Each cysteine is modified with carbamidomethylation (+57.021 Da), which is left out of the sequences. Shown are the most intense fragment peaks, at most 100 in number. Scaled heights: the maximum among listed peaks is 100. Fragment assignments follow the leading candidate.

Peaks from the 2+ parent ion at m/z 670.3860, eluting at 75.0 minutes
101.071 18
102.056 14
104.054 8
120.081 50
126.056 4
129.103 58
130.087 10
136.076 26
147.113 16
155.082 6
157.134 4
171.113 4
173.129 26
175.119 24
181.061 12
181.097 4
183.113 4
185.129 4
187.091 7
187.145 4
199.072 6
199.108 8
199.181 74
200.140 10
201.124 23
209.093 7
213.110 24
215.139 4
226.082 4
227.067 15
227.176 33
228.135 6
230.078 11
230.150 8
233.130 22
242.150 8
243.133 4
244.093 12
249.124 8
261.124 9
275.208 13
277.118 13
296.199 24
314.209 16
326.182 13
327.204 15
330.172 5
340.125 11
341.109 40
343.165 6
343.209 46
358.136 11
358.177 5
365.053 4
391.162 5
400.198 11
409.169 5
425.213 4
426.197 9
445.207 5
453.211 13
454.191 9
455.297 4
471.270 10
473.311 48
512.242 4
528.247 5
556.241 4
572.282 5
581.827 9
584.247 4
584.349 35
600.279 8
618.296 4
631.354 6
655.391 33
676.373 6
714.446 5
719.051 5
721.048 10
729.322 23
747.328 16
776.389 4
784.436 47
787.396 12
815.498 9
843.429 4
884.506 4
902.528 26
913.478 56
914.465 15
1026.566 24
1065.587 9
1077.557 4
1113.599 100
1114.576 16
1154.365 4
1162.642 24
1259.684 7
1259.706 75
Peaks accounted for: 175.119 (y1) | 343.209 (y3) | 471.270 (y4) | 584.349 (y5) | 655.391 (y6) | 784.436 (y7) | 913.478 (y8) | 1026.566 (y9) | 1113.599 (y10) | 227.176 (b2) | 314.209 (b3) | 326.182 (y3-NH3) | 296.199 (b3-H2O) | 199.181 (a2) | 101.071 (imm Q) | 102.056 (imm E)
ID: LLSLEEALQPAR - 0.99
Formula: C59H102N16O19
Calculated monoisotopic mass: 1338.7507 Da
Intensity explained: 36%
Neutral mass: 1338.757 Da
Looks chimeric with: QDNLFEPPYSTLQPTKK [z=3] - 147.113 (y1) | 244.093 (b2) | 275.208 (y2) | 358.136 (b3) | 473.311 (y4) | 815.498 (y7) | 1259.706 (y11)

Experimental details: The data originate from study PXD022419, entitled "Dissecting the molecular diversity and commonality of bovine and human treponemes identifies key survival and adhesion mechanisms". The sample: organism: Treponema sp. T19; material: cell pellet. The protein sample was treated with trypsin for digestion. Spectra were acquired on Q Exactive.